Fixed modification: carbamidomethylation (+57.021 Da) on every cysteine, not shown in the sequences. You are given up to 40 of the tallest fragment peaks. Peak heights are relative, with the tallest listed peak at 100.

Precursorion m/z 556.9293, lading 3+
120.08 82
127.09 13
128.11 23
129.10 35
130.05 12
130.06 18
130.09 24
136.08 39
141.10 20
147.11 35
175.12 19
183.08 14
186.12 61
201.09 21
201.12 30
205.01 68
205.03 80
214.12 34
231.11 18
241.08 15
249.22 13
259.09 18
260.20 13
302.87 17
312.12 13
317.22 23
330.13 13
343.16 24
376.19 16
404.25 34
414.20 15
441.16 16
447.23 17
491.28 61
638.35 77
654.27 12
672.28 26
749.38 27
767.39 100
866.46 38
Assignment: NVQ(deam)AEEMVEFSSGLK (80%); alternatively N(deam)VQAEEMVEFSSGLK (20%)
The doubt is over which residue is modified.
Protein match: ATP synthase F(1) complex subunit alpha, mitochondrial (Atp5f1a, Q03265) | Protein positions: 89-103 | Species: Mus musculus | Measured neutral mass: 1667.766 Da
Matched peaks for the first candidate: 767.39 [y7]; 120.08 [immonium F]; 638.35 [y6]; 186.12 [a2]; 491.28 [y5]; 866.46 [y8]; 129.10 [y1-H2O]; 147.11 [y1]; 214.12 [b2]; 404.25 [y4]; 749.38 [y7-H2O]; 672.28 [b6]; 343.16 [b3]; 130.09 [y1-NH3]; 317.22 [y3]; 201.09 [internal Q(deam)A]; 259.09 [internal EE]; 241.08 [internal EE-H2O]; 414.20 [b4]; 330.13 [internal Q(deam)AE]; 312.12 [internal Q(deam)AE-H2O]; 260.20 [y2]; 654.27 [b6-H2O]

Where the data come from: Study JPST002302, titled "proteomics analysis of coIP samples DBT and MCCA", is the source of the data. The sample was sourced from Mus musculus. The sample: genotype: wild type; treatment: IgG control pull-down. Digestion of the proteins employed trypsin. Acquisition details: instrument Q Exactive, fragmentation HCD.